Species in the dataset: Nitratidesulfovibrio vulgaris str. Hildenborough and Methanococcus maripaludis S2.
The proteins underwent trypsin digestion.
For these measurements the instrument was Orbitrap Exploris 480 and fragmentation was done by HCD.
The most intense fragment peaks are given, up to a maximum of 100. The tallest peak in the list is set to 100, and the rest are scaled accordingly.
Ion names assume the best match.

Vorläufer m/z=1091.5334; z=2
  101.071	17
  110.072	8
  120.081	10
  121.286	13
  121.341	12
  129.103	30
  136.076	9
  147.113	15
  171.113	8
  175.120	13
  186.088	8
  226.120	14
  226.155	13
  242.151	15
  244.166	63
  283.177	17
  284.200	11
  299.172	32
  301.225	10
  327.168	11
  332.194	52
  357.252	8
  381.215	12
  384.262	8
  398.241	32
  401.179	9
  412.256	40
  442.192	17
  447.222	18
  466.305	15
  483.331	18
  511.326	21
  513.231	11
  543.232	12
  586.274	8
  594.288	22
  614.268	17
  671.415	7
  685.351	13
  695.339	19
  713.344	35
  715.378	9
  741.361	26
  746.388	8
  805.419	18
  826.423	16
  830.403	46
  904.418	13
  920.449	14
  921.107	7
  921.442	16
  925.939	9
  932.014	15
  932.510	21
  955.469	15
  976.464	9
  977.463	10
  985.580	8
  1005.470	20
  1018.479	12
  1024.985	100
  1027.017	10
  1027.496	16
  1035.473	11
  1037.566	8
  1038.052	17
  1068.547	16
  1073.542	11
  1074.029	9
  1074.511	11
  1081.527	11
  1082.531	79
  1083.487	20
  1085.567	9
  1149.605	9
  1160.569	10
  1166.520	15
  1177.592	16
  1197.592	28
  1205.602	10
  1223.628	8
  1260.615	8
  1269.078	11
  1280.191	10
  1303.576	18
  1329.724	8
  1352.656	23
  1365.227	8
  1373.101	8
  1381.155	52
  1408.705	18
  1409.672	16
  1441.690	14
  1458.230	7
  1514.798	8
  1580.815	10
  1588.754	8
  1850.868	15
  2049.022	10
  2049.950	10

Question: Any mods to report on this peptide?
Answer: No modification to report.

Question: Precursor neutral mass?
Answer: 2181.052 Da, calculated as (m/z − 1.00728) × 2.

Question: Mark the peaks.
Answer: 147.11 [y1 +K], 332.19 [y3 +GQ], 447.22 [y4 +D], 594.29 [y5 +F], 741.36 [y6 +F], 904.42 [y7 +Y], 1005.47 [y8 +T], 1205.60 [y10 +SI], 1352.66 [y11 +F], 1027.02 [y17²⁺], 401.18 [b3 +ERD], 715.38 [b6 +KSV], 830.40 [b7 +D], 977.46 [b8 +F], 1177.59 [b10 +SI], 1441.69 [b12 +TY], 1588.75 [b13 +F], 1850.87 [b15 +FD], 925.94 [b15²⁺], 1018.48 [b17²⁺ +GQ], 129.10 [y1-H2O], 1160.57 [b10-NH3], 1260.62 [b11-H2O], 1082.53 [precursor-H2O²⁺], 101.07 [immonium Q], 120.08 [immonium F], 136.08 [immonium Y]

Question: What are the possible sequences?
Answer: ERDKSVDFSITYFFDGQK
Certainty: firm, 99%
Likely interfering peptide: GQYGHAVIEIEPNPGKGYEFVNSITGGVIPK, 3+, precursor 1090.90. Ions: 186.09 [b2], 244.17 [y2], 357.25 [y3], 543.23 [b5], 614.27 [b6], 671.42 [y7], 713.34 [b7], 826.42 [b8], 955.47 [b9], 1068.55 [b10], 1197.59 [b11]